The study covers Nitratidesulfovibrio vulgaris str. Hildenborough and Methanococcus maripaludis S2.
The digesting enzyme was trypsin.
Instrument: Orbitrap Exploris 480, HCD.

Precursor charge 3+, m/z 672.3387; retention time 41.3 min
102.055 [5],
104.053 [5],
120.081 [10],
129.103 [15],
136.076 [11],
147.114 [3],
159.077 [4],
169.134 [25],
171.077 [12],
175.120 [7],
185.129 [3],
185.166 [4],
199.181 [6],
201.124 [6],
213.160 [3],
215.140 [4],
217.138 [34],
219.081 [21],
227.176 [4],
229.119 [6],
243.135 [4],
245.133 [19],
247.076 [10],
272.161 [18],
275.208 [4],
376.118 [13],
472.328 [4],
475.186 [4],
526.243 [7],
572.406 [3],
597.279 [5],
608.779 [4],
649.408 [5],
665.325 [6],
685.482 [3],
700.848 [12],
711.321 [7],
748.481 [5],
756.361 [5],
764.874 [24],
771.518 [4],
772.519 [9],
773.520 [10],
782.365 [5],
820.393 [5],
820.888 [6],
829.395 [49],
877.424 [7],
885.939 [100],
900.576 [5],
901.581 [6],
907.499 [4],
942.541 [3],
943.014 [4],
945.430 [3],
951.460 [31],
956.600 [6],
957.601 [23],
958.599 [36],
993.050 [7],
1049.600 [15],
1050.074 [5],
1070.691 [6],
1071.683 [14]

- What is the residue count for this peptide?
  Residue count: 17.

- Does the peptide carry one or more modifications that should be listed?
  Negative.

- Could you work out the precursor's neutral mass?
  Evaluating 3 × (m/z − 1.00728) gives 2013.994 Da.

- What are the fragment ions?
  y1 +R (175.12), y4 +YGM (526.24), y5 +A (597.28), y6 +N (711.32), y7 +A (782.37), y8 +Y (945.43), y10²⁺ +RD (608.78), y11²⁺ +L (665.33), y12²⁺ +A (700.85), y13²⁺ +Q (764.87), y14²⁺ +E (829.40), y15²⁺ +I (885.94), y16²⁺ +M (951.46), b2 +LM (245.13), y13-NH3²⁺ (756.36), y14-H2O²⁺ (820.39), y14-NH3²⁺ (820.89), y15-NH3²⁺ (877.42), a2 (217.14), internal-AL (185.13), internal-IE-CO (215.14), internal-IE (243.14), immonium E (102.06), immonium M (104.05), immonium Y (136.08)

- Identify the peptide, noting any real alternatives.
  LMIEQALRDYANAYGMR, near certain, 99%
Another precursor seems to contribute: DMEVLLTAIKHDNGVSDVVNFIKK (4+, m/z 672.12): y1 (147.11), b2 (247.08), y2 (275.21), b3 (376.12), b4 (475.19), y5 (649.41), y6 (748.48), y9 (1049.60)